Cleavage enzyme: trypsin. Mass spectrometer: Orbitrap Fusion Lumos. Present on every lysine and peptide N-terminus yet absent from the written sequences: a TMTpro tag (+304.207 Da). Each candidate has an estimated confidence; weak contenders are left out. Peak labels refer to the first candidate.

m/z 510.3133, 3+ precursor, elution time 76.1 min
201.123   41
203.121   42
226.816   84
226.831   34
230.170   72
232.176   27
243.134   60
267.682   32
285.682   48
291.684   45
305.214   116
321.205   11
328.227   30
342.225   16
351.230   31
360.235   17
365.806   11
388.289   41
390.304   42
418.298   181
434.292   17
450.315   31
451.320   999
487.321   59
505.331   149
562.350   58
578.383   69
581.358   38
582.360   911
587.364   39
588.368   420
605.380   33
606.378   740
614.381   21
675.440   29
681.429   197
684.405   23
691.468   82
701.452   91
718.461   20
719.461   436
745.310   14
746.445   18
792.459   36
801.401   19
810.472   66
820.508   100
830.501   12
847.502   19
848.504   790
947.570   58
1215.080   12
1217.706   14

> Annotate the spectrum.
451.320 (y1 +K); 582.360 (y2 +M); 291.684 (y2^2); 681.429 (y3 +V); 810.472 (y4 +E); 418.298 (b1 +L); 505.331 (b2 +S); 606.378 (b3 +T); 719.461 (b4 +L); 848.504 (b5 +E); 947.570 (b6 +V); 434.292 (y1-NH3); 792.459 (y4-H2O); 487.321 (b2-H2O); 588.368 (b3-H2O); 701.452 (b4-H2O); 830.501 (b5-H2O); 390.304 (a1); 578.383 (a3); 691.468 (a4); 820.508 (a5); 243.134 (internal LE); 305.214 (intact tag)

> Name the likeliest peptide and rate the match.
  LSTLEVMK: very high, 99%